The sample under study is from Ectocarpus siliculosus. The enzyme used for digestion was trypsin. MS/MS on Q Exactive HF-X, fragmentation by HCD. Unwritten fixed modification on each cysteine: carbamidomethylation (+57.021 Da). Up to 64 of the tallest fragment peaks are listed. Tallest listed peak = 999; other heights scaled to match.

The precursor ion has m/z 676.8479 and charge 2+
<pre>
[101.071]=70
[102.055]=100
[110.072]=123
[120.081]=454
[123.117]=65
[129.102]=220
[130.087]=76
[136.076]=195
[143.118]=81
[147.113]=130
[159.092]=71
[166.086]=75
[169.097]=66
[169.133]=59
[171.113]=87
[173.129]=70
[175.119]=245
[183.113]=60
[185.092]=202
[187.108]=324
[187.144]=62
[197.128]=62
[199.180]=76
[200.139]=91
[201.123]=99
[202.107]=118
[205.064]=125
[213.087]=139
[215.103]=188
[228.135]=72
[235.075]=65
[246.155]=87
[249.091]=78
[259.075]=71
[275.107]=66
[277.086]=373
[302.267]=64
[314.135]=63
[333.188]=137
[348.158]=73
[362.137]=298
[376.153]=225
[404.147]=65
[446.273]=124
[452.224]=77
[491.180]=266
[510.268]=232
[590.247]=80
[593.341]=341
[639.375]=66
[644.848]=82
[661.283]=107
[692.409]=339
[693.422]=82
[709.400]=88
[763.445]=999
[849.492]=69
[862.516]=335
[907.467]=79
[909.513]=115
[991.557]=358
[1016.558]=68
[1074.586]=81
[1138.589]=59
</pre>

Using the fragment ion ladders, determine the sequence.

The precursor's neutral mass is 1351.681 Da, given m/z 676.8479 and charge 2+.

y ions in order from the C-terminus, measured from water plus a proton (19.018):
y1 175.119: +156.101 = R
y2 246.155: +71.036 = A
y3 333.188: +87.033 = S
y4 446.273: +113.085 = L/I
y5 593.341: +147.068 = F
y6 692.409: +99.068 = V
y7 763.445: +71.036 = A
y8 862.516: +99.071 = V
y9 991.557: +129.041 = E
y10 1138.589: +147.032 = M(+15.99)
Intact peptide (MH+) less the final y ion: 214.10 = a gap, perhaps D + V

We read the b series from the N-terminus, starting from a proton (1.007):
b2 215.103: +214.096 = a gap, perhaps D + V
b3 362.137: +147.034 = M(+15.99)
b4 491.180: +129.043 = E
b5 590.247: +99.067 = V
b6 661.283: +71.036 = A

So far the sequence reads <214.096>M[Oxidation]EVAVFLSAR, with masses in place of the unread parts. L = Leu or Ile.

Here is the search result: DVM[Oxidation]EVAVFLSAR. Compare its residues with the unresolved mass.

- DV: calculated 214.095, observed 214.096
Total: 1351.681 Da calculated, 1351.681 Da from the precursor.

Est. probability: 99%
Annotated peaks: imm(E) 102.055, imm(F) 120.081, internal VA-CO 143.118, internal VA 171.113, internal LS-CO 173.129, y1 175.119, internal LS-H2O 183.113, a2 187.108, internal LS 201.123, b2 215.103, y2 246.155, internal M[Oxidation]E-CO 249.091, internal M[Oxidation]E-H2O 259.075, internal M[Oxidation]E 277.086, y3 333.188, b3 362.137, internal VM[Oxidation]E 376.153, y4 446.273, b4 491.180, b5 590.247, y5 593.341, parent-CH4SO(2+) 644.848, b6 661.283, y6 692.409, y7 763.445, y8 862.516, y9 991.557, y10 1138.589